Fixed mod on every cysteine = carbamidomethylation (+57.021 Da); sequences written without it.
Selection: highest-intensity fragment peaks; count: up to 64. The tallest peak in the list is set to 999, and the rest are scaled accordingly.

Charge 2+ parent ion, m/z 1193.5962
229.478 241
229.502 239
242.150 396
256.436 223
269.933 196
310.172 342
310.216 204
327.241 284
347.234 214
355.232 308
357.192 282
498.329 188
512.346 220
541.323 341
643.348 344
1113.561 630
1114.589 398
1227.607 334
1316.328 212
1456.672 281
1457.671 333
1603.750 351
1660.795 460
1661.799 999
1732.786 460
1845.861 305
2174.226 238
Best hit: ALGLWLEFNDNPTNASSFVYK (0.99)
PTMs: none
Formula: C111H160N26O33
Intensity explained: 55%
Cleavages seen: 10 of 20
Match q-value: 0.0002
Observed mass: 2385.178 Da
Stretches of unproven order: A1-G3, N9-D10, P12-S16, S17-V19, Y20-K21
Fragment ions:
y10 1113.56
y15 1732.79
b3 242.15
y14 1603.75
y5 643.35
y2 310.17
b5 541.32
y11 1227.61
y13 isotope 1457.67
b4 355.23
y16 1845.86
a4 327.24
int GLW 357.19
y13 1456.67

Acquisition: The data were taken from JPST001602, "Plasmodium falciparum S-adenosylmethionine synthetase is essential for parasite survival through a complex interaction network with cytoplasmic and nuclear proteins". Sample details: organism: Plasmodium falciparum; strain: NF54; extract: streptavidin pull-down of biotinylated proteins; method: nanoLC-MS/MS Orbitrap Exploris 480 DDA positive mode. The protease here was trypsin. The technique used to fragment the peptides was HCD.